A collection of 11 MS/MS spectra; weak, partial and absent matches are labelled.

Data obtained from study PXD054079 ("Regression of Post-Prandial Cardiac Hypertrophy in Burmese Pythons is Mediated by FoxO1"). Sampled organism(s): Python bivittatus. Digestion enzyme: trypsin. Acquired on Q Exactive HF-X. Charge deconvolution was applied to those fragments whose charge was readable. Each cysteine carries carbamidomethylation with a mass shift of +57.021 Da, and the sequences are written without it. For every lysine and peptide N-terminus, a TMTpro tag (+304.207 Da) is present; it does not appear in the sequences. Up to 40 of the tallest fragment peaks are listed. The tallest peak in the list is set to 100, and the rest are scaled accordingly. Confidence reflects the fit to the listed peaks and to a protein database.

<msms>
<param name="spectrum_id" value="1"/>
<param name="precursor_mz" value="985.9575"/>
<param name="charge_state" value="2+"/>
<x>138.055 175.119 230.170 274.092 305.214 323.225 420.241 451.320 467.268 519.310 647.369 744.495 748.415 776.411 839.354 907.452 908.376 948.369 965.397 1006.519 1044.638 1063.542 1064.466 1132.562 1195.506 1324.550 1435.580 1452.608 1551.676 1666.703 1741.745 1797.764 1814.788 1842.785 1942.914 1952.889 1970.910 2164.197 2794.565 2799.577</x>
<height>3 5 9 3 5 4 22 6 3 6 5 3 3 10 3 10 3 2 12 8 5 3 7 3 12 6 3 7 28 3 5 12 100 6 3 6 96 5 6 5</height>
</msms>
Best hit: no confident match

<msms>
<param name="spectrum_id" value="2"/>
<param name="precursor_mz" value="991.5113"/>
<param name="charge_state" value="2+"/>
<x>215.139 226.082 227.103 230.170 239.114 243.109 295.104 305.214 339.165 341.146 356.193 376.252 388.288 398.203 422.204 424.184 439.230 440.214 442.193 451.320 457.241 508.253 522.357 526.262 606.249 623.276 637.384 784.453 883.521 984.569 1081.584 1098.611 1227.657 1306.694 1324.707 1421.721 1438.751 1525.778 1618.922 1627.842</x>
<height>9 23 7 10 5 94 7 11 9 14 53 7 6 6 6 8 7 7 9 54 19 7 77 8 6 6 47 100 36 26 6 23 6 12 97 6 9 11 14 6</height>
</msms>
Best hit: unidentified

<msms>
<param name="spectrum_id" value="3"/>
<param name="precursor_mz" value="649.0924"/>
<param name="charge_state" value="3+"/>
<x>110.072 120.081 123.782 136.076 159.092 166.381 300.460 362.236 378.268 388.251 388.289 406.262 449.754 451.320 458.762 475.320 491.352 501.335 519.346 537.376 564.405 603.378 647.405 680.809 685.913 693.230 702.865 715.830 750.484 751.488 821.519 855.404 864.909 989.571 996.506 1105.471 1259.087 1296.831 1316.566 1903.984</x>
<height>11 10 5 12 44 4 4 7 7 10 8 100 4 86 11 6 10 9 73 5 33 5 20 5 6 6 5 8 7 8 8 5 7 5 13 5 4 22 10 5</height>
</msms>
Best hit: unassigned

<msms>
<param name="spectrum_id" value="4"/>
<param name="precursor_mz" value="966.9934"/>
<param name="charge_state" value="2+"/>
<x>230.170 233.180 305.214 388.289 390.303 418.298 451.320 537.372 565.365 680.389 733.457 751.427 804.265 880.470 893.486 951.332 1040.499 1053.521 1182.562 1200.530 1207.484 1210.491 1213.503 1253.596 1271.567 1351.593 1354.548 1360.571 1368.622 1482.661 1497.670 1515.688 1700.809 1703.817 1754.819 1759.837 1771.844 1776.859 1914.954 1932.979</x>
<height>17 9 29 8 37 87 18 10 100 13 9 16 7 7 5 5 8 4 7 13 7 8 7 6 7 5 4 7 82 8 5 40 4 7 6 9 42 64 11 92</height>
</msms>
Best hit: unidentified

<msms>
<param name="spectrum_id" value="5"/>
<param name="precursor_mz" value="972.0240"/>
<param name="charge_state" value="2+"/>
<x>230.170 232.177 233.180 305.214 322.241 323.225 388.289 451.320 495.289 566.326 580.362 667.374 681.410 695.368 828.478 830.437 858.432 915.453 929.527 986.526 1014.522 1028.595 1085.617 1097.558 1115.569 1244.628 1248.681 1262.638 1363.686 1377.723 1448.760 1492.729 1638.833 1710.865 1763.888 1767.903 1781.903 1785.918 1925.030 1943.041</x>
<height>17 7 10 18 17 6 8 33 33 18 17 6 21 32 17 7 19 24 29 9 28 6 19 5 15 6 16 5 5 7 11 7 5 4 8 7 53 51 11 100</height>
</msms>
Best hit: unidentified

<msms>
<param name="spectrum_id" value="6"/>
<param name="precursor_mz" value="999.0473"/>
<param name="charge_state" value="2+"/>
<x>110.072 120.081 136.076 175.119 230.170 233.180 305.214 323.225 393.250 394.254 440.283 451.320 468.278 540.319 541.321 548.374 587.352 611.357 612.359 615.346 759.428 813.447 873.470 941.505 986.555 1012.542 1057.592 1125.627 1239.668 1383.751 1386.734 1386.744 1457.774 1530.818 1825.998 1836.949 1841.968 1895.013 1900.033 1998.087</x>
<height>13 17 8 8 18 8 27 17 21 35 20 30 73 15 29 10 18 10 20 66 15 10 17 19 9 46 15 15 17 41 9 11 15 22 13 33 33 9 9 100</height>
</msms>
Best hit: no confident match

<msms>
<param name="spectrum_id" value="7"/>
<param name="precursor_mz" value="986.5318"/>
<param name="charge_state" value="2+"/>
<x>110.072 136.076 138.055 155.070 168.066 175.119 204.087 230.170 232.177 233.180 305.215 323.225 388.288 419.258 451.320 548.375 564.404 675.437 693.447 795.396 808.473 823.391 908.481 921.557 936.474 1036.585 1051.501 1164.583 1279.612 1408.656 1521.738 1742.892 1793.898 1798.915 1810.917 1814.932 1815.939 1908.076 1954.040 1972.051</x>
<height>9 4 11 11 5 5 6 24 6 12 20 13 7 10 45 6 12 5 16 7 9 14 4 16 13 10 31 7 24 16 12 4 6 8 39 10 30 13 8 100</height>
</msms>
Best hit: MENGSLDLELDK, medium, 75%; else MENGSLDLEDLK, very low, 10%; else something unlisted, very low, 15%
Two adjacent residues could be the other way round.
Fragment ions for the leading candidate:
ion	m/z
whole tag	305.215
y1	451.320
a5	795.396
y4	808.473
b5	823.391
a6	908.481
y5	921.557
b6	936.474
y6	1036.585
b7	1051.501
b8	1164.583
b11	1521.738
precursor	1972.051

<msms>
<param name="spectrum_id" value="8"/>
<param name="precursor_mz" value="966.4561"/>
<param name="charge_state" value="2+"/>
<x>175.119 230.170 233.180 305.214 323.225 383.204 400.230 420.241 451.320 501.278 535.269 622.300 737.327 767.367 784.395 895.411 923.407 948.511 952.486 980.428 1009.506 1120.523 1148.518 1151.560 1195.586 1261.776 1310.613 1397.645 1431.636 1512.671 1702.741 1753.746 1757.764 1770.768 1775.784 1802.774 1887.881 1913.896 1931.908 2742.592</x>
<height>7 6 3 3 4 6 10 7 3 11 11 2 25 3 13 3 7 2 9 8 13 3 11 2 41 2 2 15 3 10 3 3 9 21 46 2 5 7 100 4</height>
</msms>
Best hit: unidentified

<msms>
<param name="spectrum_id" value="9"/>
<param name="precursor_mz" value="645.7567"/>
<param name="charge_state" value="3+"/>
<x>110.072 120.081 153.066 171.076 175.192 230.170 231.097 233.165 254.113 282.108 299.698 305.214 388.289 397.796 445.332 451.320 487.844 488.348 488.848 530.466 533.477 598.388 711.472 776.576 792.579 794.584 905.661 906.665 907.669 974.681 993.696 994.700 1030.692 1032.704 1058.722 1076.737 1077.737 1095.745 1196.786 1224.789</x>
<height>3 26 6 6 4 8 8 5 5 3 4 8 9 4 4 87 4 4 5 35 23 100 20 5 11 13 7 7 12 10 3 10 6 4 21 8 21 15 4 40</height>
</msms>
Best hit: not identified

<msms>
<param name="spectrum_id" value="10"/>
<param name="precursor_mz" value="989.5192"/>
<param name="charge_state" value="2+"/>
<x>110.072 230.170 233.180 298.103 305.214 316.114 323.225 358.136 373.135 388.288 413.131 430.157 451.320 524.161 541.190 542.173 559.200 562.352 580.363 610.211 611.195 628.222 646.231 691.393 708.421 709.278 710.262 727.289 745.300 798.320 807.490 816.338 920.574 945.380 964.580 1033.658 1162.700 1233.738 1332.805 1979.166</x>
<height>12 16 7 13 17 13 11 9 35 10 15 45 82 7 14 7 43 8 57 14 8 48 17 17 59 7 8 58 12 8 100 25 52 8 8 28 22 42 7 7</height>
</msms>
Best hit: no confident match

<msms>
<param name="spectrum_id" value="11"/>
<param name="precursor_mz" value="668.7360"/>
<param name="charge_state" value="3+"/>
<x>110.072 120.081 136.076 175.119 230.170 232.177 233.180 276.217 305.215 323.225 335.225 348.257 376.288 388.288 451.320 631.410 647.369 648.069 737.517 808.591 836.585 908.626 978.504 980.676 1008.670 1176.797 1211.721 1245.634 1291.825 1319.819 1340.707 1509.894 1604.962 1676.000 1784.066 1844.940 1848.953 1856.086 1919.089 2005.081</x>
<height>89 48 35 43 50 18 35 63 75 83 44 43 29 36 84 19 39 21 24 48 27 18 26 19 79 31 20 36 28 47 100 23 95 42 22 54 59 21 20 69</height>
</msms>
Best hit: none found